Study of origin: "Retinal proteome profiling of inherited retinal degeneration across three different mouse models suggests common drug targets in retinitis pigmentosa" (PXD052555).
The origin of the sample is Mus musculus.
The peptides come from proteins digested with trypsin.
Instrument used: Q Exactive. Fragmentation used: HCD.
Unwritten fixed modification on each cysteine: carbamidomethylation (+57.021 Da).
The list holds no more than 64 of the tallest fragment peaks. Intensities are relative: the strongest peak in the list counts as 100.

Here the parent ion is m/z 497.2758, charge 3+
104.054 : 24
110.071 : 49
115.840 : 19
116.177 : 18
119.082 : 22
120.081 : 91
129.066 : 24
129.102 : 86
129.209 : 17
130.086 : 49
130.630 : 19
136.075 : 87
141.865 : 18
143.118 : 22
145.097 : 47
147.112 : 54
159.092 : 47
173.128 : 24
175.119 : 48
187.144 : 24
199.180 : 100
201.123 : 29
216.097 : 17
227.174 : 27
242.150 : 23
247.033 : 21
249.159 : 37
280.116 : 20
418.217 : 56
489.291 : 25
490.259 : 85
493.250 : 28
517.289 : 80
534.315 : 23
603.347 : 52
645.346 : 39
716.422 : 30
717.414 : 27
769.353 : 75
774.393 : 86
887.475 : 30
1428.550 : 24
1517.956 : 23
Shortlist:
  RFGGVQELLSQQK [almost certain]
Molecular formula: C65H108N20O20
Calculated monoisotopic mass: 1488.8049 Da
Error: +0.5 ppm
Matched intensity: 44%
Protein: ADP-ribose glycohydrolase OARD1 (Oard1, Q8R5F3)
Protein's organism: Mus musculus
Peak labels:
m/z 120.081: imm(F)
m/z 129.102: y1-H2O
m/z 130.086: y1-NH3
m/z 147.112: y1
m/z 418.217: b4
m/z 489.291: a5
m/z 490.259: y4
m/z 517.289: b5
m/z 603.347: y5
m/z 645.346: b6
m/z 716.422: y6
m/z 774.393: b7
m/z 887.475: b8